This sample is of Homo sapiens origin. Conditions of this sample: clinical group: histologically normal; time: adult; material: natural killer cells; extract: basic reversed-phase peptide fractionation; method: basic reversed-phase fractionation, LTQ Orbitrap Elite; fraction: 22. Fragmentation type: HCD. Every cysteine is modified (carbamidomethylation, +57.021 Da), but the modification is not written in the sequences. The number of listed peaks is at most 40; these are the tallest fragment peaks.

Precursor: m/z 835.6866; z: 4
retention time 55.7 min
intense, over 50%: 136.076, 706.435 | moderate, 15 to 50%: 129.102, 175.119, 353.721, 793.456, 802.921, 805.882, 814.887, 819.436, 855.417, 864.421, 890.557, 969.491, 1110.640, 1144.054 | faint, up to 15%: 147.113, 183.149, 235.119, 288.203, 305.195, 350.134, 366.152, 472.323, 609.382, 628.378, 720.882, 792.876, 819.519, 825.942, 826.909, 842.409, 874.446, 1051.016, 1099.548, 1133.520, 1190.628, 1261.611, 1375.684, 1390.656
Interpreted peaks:
- 136.076: imm. Y
- 175.119: y1
- 235.119: int PH
- 288.203: y2
- 305.195: y5^2
- 350.134: int YEG
- 353.721: y6^2
- 472.323: y4
- 609.382: y5
- 628.378: b6
- 706.435: y6
- 805.882: b16-H2O^2
- 814.887: b16^2
- 819.519: y7
- 855.417: b17-H2O^2
- 864.421: b17^2
- 874.446: b8
- 890.557: y8
- 969.491: b19^2
- 1051.016: b20^2
- 1110.640: y10
- 1133.520: b11
- 1144.054: b22^2
- 1390.656: b14
Ranking:
- RTTGIVMDSGDGVTHTVPIYEGYALPHAILR [very strong]
Formula: C148H235N41O45S
Precursor error: +2.7 ppm
Intensity explained: 66%
Precursor neutral mass: 3338.717 Da
Order not fixed by the main ion series: R1-V6, M7-D8, S9-D11, G12-T14, H15-T16, P18-I19, A28-I29